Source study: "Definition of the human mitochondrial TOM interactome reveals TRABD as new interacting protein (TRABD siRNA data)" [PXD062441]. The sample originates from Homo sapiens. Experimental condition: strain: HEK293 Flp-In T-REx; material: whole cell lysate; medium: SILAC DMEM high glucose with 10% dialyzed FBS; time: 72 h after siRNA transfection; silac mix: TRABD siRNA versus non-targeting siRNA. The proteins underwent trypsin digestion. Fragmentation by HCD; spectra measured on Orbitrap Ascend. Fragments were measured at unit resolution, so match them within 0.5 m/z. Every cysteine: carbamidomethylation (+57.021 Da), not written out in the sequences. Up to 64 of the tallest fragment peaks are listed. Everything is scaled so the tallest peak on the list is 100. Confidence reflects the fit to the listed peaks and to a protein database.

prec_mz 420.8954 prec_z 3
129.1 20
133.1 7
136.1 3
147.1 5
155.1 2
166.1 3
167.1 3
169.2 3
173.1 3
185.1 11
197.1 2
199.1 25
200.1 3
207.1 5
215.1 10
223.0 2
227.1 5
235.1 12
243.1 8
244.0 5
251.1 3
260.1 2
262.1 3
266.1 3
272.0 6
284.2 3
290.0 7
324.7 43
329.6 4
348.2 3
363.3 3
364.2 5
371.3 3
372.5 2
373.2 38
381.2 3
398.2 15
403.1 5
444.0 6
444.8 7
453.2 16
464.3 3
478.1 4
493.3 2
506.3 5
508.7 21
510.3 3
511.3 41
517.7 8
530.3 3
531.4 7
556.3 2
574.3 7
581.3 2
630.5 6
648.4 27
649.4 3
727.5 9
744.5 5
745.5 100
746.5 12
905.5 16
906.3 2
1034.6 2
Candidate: LLECPHLNVR(+10.01), 99%
Modified residues: a heavy SILAC label on R10 | Formula: C48[13C]6H91N13[15N]4O15S | Backbone bonds with an ion: 9 of 9 | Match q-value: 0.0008 | Protein: Importin-4 (IPO4, Q8TEX9) | Position in protein: 705-714 | Species: Homo sapiens | Observed mass: 1259.664 Da | Stretches of unproven order: none
Peak assignments:
185.1	y1
284.2	y2
398.2	y3
511.3	y4
648.4	y5
324.7	y5(2+)
745.5	y6
373.2	y6(2+)
905.5	y7
453.2	y7(2+)
1034.6	y8
517.7	y8(2+)
574.3	y9(2+)
227.1	b2
493.3	y4-H2O
508.7	y8-H2O(2+)
199.1	a2
649.4	y5 iso1
746.5	y6 iso1
906.3	y7 iso1